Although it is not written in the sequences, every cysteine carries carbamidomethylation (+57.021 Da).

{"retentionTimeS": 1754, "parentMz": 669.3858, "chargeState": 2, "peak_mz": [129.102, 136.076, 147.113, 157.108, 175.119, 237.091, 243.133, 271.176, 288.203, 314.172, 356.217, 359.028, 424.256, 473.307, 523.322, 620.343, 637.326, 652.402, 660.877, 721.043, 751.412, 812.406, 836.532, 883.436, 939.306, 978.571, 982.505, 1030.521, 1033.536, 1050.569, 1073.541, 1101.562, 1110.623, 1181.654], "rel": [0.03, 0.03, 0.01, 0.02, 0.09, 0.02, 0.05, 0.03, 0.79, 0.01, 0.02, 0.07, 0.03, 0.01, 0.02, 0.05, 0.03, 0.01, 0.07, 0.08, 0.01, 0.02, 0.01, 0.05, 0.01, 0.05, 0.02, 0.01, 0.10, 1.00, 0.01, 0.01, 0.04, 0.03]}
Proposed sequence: RAPVQQAIADIR (prob. 0.90)
Modified residues: none
Formula: C57H100N20O17
Calculated mass: 1336.7575 Da
Precursor mass error: -0.4 ppm
Intensity explained: 77%
Source protein: Aspartate--tRNA ligase, cytoplasmic (SMACR_00193, A0A8S9A0Y6)
Protein positions: 266-277
Species: Sordaria macrospora
Precursor neutral mass: 1336.757 Da
Fragment ions: y1-H2O (157.11), y1 (175.12), y2-NH3 (271.18), y2 (288.20), prec-NH3(2+) (660.88), b7 (751.41), b10-NH3 (1033.54), b10 (1050.57), y10 (1110.62), y11 (1181.65)

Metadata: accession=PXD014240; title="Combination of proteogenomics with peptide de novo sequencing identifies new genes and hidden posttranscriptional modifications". Species sampled: Sordaria macrospora. Experimental condition: strain: R19027 (wild type); genotype: wild type; genome: PRJNA391581; material: mycelium; time: 7 days; medium: BMM liquid medium; method: trypsin digestion, pH 8. The proteins underwent trypsin digestion.